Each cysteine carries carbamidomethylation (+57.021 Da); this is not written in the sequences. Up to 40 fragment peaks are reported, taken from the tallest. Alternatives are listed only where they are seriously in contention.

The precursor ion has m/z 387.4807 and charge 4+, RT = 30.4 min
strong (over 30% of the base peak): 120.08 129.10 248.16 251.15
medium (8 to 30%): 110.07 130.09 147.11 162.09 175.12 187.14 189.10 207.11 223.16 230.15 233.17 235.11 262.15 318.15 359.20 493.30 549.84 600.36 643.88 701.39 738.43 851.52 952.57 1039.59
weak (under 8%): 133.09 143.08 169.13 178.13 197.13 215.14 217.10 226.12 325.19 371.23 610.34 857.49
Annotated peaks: immonium F at 120.08; y1-H2O at 129.10; y1-NH3 at 130.09; y1 at 147.11; internal-TL-CO at 187.14; y3 2+ at 189.10; internal-TL-H2O at 197.13; internal-FS-CO at 207.11; internal-TL at 215.14; internal-FS-H2O at 217.10; internal-PQ at 226.12; y2-H2O at 230.15; a2 at 233.17; internal-FS at 235.11; y2 at 248.16; internal-PQV at 325.19; y3-H2O at 359.20; y8 2+ at 493.30; y9 2+ at 549.84; y10 2+ at 600.36; y11 2+ at 643.88; y6 at 701.39; y7 at 857.49
Proposed peptide: IFSTLKRPQVETK
Chance of being right: 0.99
Calculated mass: 1545.8879 Da
Error: +3.8 ppm
Bond coverage: 9 of 12
Source protein: Raftlin-2 (RFTN2, Q52LD8)
Location: 19-31
Order not fixed by the main ion series: I1-F2, P8-V10

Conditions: The sample derives from Homo sapiens. Proteins were subjected to digestion with trypsin. The spectra were recorded with HCD fragmentation.